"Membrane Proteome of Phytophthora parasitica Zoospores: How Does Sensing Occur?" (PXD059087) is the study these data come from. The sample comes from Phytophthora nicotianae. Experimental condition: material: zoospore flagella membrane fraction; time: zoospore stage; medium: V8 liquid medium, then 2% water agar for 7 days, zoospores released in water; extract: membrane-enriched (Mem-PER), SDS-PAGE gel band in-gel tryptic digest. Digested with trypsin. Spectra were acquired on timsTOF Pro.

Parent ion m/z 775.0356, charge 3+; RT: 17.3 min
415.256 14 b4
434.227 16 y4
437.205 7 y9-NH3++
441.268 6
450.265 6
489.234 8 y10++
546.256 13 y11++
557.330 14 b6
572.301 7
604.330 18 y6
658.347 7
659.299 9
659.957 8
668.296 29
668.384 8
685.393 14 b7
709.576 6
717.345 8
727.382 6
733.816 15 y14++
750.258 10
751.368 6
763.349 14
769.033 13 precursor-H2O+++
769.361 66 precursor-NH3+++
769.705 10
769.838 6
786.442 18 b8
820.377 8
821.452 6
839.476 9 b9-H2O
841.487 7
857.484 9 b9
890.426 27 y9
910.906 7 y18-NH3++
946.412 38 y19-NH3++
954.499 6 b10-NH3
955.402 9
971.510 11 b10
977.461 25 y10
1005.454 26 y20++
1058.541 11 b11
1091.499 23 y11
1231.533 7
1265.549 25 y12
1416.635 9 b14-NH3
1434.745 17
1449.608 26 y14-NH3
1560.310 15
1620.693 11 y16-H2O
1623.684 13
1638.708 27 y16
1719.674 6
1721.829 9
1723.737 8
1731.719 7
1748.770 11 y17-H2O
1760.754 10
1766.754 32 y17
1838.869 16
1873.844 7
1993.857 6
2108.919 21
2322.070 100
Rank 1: LTVTAAQTANSC[Propionamide]NSDGNGIADTK
Confidence: high
Formula: C92H155N29O39S
Monoisotopic mass: 2322.0758 Da
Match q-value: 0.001
Precursor neutral mass: 2322.085 Da